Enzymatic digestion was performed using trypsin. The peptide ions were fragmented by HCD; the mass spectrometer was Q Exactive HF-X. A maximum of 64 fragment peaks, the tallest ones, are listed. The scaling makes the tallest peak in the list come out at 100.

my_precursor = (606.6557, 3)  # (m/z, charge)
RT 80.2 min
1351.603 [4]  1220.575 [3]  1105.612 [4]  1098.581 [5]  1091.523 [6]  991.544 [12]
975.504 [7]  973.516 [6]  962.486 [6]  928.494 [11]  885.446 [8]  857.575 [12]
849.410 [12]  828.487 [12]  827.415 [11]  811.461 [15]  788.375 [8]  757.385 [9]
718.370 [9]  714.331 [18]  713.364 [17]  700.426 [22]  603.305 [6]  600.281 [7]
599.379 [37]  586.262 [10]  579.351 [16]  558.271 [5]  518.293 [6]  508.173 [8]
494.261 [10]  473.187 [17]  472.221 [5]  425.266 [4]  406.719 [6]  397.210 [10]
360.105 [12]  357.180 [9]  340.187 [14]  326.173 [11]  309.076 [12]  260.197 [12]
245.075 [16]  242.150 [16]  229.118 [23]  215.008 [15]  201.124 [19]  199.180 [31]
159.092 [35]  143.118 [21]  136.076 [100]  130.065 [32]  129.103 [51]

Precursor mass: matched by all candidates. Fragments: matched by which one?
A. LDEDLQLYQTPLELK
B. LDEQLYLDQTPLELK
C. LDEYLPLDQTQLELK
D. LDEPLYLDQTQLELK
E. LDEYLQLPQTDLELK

A fits best.

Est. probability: 99%
Marked peaks: y2 260.197, y5 599.379, y6 700.426, y7 828.487, y8 991.544, b2 229.118, b4 473.187, b6 714.331, b7 827.415, y1-H2O 129.103, y7-NH3 811.461, a2 201.124, internal PLE 340.187, internal DLQ 357.180, internal DED 360.105, Y immonium 136.076